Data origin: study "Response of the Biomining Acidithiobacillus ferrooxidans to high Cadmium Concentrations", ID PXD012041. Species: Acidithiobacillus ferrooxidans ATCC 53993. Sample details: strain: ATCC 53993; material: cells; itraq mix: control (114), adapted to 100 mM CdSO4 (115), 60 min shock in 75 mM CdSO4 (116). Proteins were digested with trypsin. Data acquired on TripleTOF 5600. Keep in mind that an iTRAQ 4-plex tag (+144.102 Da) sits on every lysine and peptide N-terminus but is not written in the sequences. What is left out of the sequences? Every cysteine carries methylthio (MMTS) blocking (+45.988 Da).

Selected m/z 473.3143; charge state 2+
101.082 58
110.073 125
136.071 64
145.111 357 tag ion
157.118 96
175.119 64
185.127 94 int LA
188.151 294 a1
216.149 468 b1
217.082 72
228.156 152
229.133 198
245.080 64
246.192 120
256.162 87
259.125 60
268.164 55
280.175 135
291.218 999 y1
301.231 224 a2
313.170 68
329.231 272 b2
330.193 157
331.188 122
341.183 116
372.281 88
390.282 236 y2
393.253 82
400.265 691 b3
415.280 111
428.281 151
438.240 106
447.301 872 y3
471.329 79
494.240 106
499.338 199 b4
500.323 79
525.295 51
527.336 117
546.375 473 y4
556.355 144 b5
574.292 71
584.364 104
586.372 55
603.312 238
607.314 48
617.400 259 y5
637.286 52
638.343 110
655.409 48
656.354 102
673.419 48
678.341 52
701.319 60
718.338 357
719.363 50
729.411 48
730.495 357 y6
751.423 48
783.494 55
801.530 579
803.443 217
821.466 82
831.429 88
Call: ALAVGVK
Confidence: 99%
Lower-ranked matches: none close
Modified residues: only the fixed ones | Elemental formula: C38[13C]6H80N10[15N]2O10 | Species: Acidithiobacillus ferrooxidans | Order taken from the database: none